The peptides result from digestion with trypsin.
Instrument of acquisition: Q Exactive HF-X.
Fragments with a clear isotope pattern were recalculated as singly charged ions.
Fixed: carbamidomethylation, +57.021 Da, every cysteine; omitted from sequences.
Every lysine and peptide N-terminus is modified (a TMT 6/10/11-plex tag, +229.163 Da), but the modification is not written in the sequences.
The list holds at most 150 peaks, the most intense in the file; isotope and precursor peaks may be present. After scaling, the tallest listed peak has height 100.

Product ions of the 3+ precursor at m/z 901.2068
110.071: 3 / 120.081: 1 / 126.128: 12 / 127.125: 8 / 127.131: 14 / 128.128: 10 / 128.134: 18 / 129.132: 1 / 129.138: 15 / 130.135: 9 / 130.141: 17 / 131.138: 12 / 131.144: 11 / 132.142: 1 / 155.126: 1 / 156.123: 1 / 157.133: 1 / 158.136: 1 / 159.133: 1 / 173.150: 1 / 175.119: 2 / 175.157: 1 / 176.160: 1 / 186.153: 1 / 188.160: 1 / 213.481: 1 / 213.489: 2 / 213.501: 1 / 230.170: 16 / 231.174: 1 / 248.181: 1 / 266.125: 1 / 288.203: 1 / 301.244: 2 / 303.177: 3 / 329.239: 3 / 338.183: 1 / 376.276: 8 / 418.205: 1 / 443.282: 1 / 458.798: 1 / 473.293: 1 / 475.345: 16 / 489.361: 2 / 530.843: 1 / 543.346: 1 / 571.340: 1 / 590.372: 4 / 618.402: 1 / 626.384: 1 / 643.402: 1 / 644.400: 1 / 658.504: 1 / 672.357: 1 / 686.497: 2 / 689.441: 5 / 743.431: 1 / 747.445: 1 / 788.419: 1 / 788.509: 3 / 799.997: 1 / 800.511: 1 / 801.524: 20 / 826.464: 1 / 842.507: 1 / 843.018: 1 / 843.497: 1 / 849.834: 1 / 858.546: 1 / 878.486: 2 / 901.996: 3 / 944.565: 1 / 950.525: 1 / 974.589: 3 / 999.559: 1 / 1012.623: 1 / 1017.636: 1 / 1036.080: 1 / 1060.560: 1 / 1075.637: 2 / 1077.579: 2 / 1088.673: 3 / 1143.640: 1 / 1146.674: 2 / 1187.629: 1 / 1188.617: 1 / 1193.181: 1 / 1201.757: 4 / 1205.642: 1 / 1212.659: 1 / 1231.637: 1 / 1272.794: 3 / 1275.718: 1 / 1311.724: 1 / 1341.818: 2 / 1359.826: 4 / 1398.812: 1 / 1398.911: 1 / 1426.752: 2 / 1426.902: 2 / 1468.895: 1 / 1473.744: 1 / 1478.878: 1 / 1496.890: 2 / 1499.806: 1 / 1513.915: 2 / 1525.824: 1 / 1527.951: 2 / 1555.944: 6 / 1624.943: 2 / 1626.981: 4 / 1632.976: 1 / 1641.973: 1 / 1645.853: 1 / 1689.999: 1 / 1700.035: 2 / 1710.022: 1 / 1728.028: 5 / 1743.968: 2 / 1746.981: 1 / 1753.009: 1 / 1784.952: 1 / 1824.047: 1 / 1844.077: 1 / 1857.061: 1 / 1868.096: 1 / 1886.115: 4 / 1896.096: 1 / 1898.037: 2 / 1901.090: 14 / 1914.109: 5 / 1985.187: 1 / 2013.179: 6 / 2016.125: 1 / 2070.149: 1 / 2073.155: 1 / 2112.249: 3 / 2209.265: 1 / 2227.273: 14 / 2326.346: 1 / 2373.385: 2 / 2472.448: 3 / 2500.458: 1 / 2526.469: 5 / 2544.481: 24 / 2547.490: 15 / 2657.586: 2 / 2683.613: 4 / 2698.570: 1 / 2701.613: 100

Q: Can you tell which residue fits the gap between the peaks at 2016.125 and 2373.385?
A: gap=357.260; residue=lysine (K) with a TMT 6/10/11-plex tag; residue mass=357.258

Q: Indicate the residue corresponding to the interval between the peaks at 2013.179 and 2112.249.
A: Gap 99.070: valine (V), residue mass 99.068.

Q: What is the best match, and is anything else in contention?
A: VKDGPGGKEATWVVDVK (high, 99%)

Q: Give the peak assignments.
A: 126.128 reporter | 127.125 reporter | 127.131 reporter | 128.128 reporter | 128.134 reporter | 129.132 reporter | 129.138 reporter | 130.135 reporter | 130.141 reporter | 131.138 reporter | 131.144 reporter | 132.142 reporter+i | 230.170 tag ion | 231.174 tag ion+i | 301.244 a1 | 329.239 b1 | 376.276 y1 | 475.345 y2 | 590.372 y3 | 658.504 a2 | 686.497 b2 | 689.441 y4 | 788.509 y5 | 801.524 b3 | 858.546 b4 | 974.589 y6 | 999.559 y15-18^2 | 1012.623 b6 | 1075.637 y7 | 1146.674 y8 | 1275.718 y9 | 1398.911 a8 | 1426.902 b8 | 1527.951 a9 | 1555.944 b9 | 1626.981 b10 | 1632.976 y10 | 1689.999 y11 | 1700.035 a11 | 1710.022 b11-18 | 1728.028 b11 | 1844.077 y13 | 1886.115 a12 | 1896.096 b12-18 | 1901.090 y14 | 1914.109 b12 | 1985.187 a13 | 2013.179 b13 | 2016.125 y15 | 2112.249 b14 | 2209.265 b15-18 | 2227.273 b15 | 2326.346 b16 | 2373.385 y16 | 2701.613 precursor